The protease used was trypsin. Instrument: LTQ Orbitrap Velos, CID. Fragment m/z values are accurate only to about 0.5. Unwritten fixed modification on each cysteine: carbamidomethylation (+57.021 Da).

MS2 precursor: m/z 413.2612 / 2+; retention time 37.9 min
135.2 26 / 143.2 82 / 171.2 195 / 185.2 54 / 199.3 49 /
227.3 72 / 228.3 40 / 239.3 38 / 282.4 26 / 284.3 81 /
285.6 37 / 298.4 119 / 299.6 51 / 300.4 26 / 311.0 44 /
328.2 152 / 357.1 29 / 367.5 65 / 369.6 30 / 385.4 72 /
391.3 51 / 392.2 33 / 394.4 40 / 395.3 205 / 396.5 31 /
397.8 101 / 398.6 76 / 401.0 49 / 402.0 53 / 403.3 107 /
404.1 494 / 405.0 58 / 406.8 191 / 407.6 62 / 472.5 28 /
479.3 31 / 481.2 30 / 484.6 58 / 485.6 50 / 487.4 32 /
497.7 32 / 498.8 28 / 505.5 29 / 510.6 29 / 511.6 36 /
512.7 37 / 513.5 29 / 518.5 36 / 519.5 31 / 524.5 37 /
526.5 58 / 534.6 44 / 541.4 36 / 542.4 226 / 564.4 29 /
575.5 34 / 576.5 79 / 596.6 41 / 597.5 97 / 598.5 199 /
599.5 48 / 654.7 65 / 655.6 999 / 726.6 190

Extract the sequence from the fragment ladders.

The precursor m/z of 413.2612 at charge 2+ translates to a neutral mass of 824.508 Da.

The y ladder begins at 19.018 (water plus a proton) and is read from the C-terminus:
y? 282.4: +263.4 = a gap that this step does not resolve
y? 395.3: +112.9 = L/I
y? 542.4: +147.1 = F
y? 655.6: +113.2 = L/I
y? 726.6: +71.0 = A
Final y -> MH+: 98.9 = V

The b ladder begins at 1.007 (a proton) and is read from the N-terminus:
b2 171.2: +170.2 = a gap that could be A + V, or G + L/I
b3 284.3: +113.1 = L/I

Sequence with mass gaps: VALFL[263.4 Da]. L stands for leucine or isoleucine, which have the same mass.

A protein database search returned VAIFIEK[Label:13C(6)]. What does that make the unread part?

263.4: EK[Label:13C(6)], 263.158 by calculation
Its calculated mass is 824.510 Da, and the precursor gives 824.508.

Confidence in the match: 0.98
Marked peaks:
- y2 +EK[Label:13C(6)], 282.4
- y3 +I, 395.3
- y4 +F, 542.4
- y5 +I, 655.6
- y5++, 328.2
- y6 +A, 726.6
- b2 +VA, 171.2
- b3 +I, 284.3
- y1-H2O, 135.2
- y4-H2O, 524.5
- b5-H2O, 526.5
- a2, 143.2
- parent-H2O++, 404.1
- y3 isotope, 396.5